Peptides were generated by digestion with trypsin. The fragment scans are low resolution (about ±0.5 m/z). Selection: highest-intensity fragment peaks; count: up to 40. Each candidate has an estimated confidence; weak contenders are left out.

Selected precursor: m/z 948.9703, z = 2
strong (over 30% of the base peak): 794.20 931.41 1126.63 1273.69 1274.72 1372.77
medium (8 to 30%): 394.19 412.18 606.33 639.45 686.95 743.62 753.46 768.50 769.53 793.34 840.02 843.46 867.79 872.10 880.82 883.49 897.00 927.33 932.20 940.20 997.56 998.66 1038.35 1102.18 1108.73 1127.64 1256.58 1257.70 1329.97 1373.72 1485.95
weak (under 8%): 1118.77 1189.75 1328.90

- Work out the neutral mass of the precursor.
  Taking the proton mass 1.00728 off the m/z and then multiplying by 2 gives 1895.926 Da.

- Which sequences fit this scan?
  YFTIVFENDEGK[+8.0142]QYK[+8.0142] (99%)

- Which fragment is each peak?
  1273.69 -> y10, 794.20 -> y13 2+, 1372.77 -> y11, 1126.63 -> y9, 1274.72 -> y10 isotope, 997.56 -> y8, 768.50 -> y6, 940.20 -> precursor-H2O 2+, 1373.72 -> y11 isotope, 394.19 -> b3-H2O, 867.79 -> y14 2+, 883.49 -> y7, 686.95 -> y11 2+, 743.62 -> y12 2+ or a6, 1127.64 -> y9 isotope, 639.45 -> y5, 412.18 -> b3, 872.10 -> b14 2+, 1256.58 -> y10-NH3, 753.46 -> b6-H2O, 998.66 -> y8 isotope, 606.33 -> b5-H2O, 1257.70 -> y10-NH3 isotope, 769.53 -> y6 isotope, 1485.95 -> y12

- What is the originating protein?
  Uncharacterized protein (NWMN_0272, A0A0H3K6Q0), residues 46 to 60.

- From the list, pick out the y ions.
  y5, y6, y7, y8, y9, y10, y11, y12, y13 and y14.